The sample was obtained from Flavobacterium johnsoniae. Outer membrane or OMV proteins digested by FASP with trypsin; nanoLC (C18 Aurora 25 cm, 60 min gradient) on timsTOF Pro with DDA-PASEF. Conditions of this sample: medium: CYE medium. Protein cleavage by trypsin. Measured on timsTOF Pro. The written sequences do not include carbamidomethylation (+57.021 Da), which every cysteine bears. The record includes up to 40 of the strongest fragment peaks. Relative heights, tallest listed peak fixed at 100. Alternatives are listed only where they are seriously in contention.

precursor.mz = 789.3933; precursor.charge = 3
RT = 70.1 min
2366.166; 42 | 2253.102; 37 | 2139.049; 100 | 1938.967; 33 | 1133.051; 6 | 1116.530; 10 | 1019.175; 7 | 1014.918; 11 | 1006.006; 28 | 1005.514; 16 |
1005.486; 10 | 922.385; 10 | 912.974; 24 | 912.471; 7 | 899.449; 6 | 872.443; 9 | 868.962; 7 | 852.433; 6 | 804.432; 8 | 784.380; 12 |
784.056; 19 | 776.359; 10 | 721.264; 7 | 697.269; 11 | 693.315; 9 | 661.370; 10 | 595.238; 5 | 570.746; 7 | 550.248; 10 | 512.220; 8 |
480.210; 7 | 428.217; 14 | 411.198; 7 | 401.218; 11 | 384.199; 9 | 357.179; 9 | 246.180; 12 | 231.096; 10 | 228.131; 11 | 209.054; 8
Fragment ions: 868.962 (y15++); 912.471 (y16++); 1938.967 (y17); 1005.514 (y18++); 2139.049 (y19); 2253.102 (y20); 228.131 (b2); 357.179 (b3); 428.217 (b4); 411.198 (b4-NH3)
Likeliest peptide: LNEADSTIFQTESQLKELGDK
Reliability: high, 90%
Mods: none
Intensity explained: 41%
Protein's organism: Flavobacterium johnsoniae
Residues whose order the peaks leave open: T7-K21